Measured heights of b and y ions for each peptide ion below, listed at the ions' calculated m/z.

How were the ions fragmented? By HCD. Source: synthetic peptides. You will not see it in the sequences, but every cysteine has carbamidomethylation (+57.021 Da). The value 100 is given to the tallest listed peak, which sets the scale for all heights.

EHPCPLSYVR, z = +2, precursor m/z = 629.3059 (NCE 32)
175.119 5 y1+
267.109 55 b2+
274.187 1 y2+
364.162 1 b3+
367.713 2 y6++
437.251 1 y3+
447.729 3 y7++
496.255 16 y8++
524.192 1 b4+
524.283 3 y4+
564.785 4 y9++
637.367 2 y5+
734.420 40 y6+
894.450 9 y7+
984.424 1 b8+
991.503 100 y8+

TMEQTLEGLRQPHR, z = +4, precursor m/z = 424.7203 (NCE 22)
175.119 3 y1+
233.095 7 b2+
288.503 1 y7+++
331.518 2 y8+++
347.199 1 y5++
362.138 2 b3+
369.212 2 y9+++
402.895 3 y10+++
403.741 2 y6++
409.231 2 y3+
432.252 41 y7++
445.581 1 y11+++
488.595 4 y12+++
490.197 3 b4+
496.773 100 y8++
532.275 5 y13+++
553.315 20 y9++
591.244 12 b5+
603.839 18 y10++
667.868 4 y11++
693.390 1 y5+
704.328 1 b6+
732.389 2 y12++

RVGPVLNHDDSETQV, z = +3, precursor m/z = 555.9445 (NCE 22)
118.086 19 y1+
246.145 11 y2+
313.198 1 b3+
347.193 3 y3+
437.256 1 b8++
494.770 1 b9++
509.319 1 b5+
552.283 7 b10++
595.799 11 b11++
622.404 1 b6+
660.321 100 b12++
710.844 63 b13++
736.446 1 b7+
774.874 60 b14++

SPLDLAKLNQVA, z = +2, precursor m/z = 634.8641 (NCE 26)
185.092 72 b2+
189.123 59 y2+
298.176 45 b3+
413.203 100 b4+
526.287 45 b5+
540.806 99 b10++
590.340 94 b11++
591.348 48 y11++
597.324 76 b6+
672.404 40 y6+
725.419 31 b7+
743.441 97 y7+
856.525 39 y8+
952.546 39 b9+
971.552 89 y9+
1080.605 96 b10+
1084.636 64 y10+

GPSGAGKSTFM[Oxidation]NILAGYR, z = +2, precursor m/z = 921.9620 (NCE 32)
155.081 22 b2+
175.119 28 y1+
242.114 23 b3+
299.135 16 b4+
338.182 11 y2+
370.172 45 b5+
395.204 45 y3+
427.194 24 b6+
466.241 53 y4+
555.289 59 b7+
576.261 3 b12++
579.325 53 y5+
642.321 23 b8+
692.409 12 y6+
708.869 16 y12++
737.380 25 y13++
743.368 17 b9+
772.898 16 y14++
801.409 29 y15++
806.452 33 y7+
844.925 10 y16++
893.451 14 y17++
953.487 16 y8+
1100.556 22 y9+
1201.603 40 y10+
1264.599 5 b13+
1288.635 100 y11+
1416.730 11 y12+
1473.752 34 y13+
1688.842 13 y16+

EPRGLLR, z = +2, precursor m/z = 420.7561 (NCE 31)
175.119 10 y1+
288.203 2 y2+
307.708 2 y5++
356.235 100 y6++
383.204 1 b3+
401.287 1 y3+
440.225 1 b4+
458.309 7 y4+
553.309 1 b5+
666.393 2 b6+

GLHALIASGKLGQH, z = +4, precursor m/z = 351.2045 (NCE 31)
156.077 100 y1+
171.113 2 b2+
284.135 3 y2+
291.672 10 y5++
304.175 4 y9+++
308.172 55 b3+
320.182 18 y6++
341.157 33 y3+
363.698 54 y7++
379.209 77 b4+
399.217 38 y8++
411.235 2 y12+++
454.241 42 y4+
492.293 51 b5+
531.327 2 b11++
582.336 5 y5+
605.377 6 b6+
639.357 17 y6+
726.389 14 y7+